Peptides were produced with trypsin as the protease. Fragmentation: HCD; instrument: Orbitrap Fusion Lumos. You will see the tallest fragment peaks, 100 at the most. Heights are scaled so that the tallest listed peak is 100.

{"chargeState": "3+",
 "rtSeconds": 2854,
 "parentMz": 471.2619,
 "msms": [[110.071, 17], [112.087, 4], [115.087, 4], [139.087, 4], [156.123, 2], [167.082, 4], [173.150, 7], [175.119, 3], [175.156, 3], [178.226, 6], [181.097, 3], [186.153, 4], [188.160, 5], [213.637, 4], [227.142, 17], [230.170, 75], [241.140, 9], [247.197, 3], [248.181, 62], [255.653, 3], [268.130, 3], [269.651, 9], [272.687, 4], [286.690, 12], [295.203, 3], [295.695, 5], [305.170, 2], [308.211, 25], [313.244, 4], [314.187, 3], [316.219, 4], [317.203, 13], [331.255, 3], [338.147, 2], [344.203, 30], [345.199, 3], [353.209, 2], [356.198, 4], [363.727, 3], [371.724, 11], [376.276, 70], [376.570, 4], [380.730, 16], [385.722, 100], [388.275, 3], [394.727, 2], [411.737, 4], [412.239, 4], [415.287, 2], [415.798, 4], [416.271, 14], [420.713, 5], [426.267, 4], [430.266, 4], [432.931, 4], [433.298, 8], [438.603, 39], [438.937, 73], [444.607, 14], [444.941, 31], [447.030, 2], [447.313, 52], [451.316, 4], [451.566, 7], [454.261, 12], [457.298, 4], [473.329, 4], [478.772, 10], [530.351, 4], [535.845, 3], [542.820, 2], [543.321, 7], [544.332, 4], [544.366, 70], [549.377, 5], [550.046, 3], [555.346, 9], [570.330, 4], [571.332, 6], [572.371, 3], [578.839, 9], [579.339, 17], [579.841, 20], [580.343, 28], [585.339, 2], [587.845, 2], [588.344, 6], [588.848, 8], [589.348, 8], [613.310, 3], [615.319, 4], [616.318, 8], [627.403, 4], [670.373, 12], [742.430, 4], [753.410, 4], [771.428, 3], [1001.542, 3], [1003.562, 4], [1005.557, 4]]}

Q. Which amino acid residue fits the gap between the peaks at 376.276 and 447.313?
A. The difference is 71.037, which corresponds to alanine (A), residue mass 71.037.

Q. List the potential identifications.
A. [TMT6plex]-SVRDT[Phospho]PAK[TMT6plex], 99%

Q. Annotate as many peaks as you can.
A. 112.087 = Imm-R-NH3; 230.170 = tag ion; 272.687 = y3++; 286.690 = b3++; 317.203 = b1+; 344.203 = b4++; 376.276 = y1+; 385.722 = b5-H3PO4++; 388.275 = a2+; 416.271 = b2+; 438.603 = prec-H3PO4+++; 447.313 = y2+; 544.366 = y3+; 555.346 = b3-NH3+; 572.371 = b3+; 627.403 = y4-H3PO4+; 670.373 = b4-NH3+; 742.430 = y5-H3PO4+

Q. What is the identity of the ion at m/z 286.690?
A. m/z 286.690 represents b3++, namely the first 3 residues (SVR), charge 2+.

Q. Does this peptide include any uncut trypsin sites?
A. The chain stayed uncut after R3, which makes 1.